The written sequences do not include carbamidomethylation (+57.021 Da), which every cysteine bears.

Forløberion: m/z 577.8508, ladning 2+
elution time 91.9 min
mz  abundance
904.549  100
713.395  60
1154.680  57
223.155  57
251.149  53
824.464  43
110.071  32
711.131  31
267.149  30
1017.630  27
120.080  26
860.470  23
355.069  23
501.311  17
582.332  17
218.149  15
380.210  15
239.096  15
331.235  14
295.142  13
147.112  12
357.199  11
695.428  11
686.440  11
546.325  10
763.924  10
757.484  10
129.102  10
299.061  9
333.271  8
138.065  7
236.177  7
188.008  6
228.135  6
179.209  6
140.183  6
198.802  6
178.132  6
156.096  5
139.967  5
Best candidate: HLFALLELAK, 0.99
Modified residues: none; Share of listed intensity explained: 54%; Bond coverage: 9 of 9; Source protein: 2,3-bisphosphoglycerate-independent phosphoglycerate mutase (gpmI, P64269); Organism: Staphylococcus aureus; Observed mass: 1153.687 Da
Fragment matches:
y1 147.112
y2 218.149
y3 331.235
y6 686.440
y7 757.484
y8 904.549
y9 1017.630
b2 251.149
b5 582.332
b6 695.428
b7 824.464
y1-H2O 129.102
b3-H2O 380.210
a2 223.155
Imm-H 110.071
Imm-F 120.080

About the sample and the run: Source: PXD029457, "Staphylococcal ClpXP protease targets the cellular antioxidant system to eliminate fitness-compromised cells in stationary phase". The sample material stems from Staphylococcus aureus. 100 µg protein reduced (DTT), alkylated (iodoacetamide), trypsin digested, C18 cleaned; 500 ng on 50 cm PepMap C18 nanoLC, 155 min gradient; Orbitrap Fusion Lumos DDA, HCD, MS1 120k, MS2 30k. The proteins were cleaved with trypsin. The measurements were made on Orbitrap Fusion Lumos.